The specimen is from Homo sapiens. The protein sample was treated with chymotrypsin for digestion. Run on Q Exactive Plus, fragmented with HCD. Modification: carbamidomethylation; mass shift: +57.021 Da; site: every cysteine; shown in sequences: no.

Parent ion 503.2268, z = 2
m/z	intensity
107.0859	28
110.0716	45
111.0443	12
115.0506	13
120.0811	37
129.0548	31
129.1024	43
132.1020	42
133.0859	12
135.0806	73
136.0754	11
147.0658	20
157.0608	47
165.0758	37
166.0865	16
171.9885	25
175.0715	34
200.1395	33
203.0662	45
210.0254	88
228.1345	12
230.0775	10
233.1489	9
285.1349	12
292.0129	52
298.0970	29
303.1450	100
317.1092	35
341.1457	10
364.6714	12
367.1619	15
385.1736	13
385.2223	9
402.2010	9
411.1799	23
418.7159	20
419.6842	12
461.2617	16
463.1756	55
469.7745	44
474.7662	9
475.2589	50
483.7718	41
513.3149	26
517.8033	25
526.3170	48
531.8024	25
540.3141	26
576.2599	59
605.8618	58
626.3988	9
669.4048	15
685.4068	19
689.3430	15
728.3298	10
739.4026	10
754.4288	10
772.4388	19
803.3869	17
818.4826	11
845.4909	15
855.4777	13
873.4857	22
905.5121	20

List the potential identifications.
SDNILCHF (high, 99%)

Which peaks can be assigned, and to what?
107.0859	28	unassigned
110.0716	45	imm. H
111.0443	12	unassigned
115.0506	13	unassigned
120.0811	37	imm. F
129.0548	31	unassigned
129.1024	43	unassigned
132.1020	42	unassigned
133.0859	12	unassigned
135.0806	73	unassigned
136.0754	11	unassigned
147.0658	20	unassigned
157.0608	47	unassigned
165.0758	37	unassigned
166.0865	16	y1
171.9885	25	unassigned
175.0715	34	a2
200.1395	33	unassigned
203.0662	45	b2
210.0254	88	unassigned
228.1345	12	unassigned
230.0775	10	unassigned
233.1489	9	unassigned
285.1349	12	y2-H2O
292.0129	52	unassigned
298.0970	29	unassigned
303.1450	100	y2
317.1092	35	b3
341.1457	10	unassigned
364.6714	12	unassigned
367.1619	15	unassigned
385.1736	13	unassigned
385.2223	9	unassigned
402.2010	9	y6++
411.1799	23	int(LCH)
418.7159	20	unassigned
419.6842	12	unassigned
461.2617	16	unassigned
463.1756	55	y3
469.7745	44	unassigned
474.7662	9	unassigned
475.2589	50	unassigned
483.7718	41	unassigned
513.3149	26	unassigned
517.8033	25	unassigned
526.3170	48	unassigned
531.8024	25	unassigned
540.3141	26	unassigned
576.2599	59	y4
605.8618	58	unassigned
626.3988	9	unassigned
669.4048	15	unassigned
685.4068	19	unassigned
689.3430	15	y5
728.3298	10	unassigned
739.4026	10	unassigned
754.4288	10	unassigned
772.4388	19	unassigned
803.3869	17	y6
818.4826	11	unassigned
845.4909	15	unassigned
855.4777	13	unassigned
873.4857	22	unassigned
905.5121	20	unassigned